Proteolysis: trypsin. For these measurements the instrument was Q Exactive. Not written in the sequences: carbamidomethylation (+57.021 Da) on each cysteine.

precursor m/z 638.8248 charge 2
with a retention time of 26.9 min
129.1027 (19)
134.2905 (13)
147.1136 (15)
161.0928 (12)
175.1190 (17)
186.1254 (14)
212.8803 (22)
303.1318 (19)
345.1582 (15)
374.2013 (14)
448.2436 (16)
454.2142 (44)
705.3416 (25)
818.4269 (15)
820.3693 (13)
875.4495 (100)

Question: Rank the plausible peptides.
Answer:
1. TSNVGIDAATAEK	0.99

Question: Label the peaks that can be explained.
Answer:
147.1136 y1
448.2436 y4
705.3416 y7
818.4269 y8
875.4495 y9
303.1318 b3
129.1027 y1-H2O
161.0928 a2

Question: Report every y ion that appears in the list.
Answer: y1, y4, y7, y8 and y9.

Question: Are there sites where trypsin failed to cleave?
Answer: Missed sites: 0.